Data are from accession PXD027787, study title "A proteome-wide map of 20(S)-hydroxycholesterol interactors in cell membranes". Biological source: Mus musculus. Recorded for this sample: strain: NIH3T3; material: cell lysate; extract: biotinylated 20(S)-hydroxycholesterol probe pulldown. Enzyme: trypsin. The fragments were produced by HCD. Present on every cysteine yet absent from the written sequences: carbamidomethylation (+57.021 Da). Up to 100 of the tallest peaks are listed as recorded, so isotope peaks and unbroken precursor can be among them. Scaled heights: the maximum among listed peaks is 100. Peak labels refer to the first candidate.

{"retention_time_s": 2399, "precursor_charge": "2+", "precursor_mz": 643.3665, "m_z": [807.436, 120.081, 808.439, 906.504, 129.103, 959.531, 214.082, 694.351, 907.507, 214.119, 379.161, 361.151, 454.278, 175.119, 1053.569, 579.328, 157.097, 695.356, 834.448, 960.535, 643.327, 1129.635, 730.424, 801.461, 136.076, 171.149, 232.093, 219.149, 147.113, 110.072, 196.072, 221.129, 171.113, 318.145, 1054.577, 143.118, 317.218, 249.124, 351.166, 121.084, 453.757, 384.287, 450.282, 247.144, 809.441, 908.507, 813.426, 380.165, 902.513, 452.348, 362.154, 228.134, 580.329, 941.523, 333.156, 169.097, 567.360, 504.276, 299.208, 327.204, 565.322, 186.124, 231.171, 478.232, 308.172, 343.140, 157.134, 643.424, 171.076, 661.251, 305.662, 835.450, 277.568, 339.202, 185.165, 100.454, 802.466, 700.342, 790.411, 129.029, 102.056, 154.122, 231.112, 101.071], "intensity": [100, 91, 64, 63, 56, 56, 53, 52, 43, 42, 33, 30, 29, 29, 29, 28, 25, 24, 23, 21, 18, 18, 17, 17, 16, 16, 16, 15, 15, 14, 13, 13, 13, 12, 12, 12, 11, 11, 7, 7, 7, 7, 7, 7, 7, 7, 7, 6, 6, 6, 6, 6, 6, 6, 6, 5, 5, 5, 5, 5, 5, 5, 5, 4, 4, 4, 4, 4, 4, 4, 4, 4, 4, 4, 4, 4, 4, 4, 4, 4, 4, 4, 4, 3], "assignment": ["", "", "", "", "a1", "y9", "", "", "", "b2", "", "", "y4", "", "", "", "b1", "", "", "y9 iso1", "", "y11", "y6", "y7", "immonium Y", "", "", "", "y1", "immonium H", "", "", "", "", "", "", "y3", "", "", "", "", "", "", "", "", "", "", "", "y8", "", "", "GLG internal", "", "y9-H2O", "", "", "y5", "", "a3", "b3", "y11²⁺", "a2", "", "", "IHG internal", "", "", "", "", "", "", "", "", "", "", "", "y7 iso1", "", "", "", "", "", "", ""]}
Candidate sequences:
- (carb)-LGLGTAYIHGIK (prob. 80%)
- anything else (prob. 20%)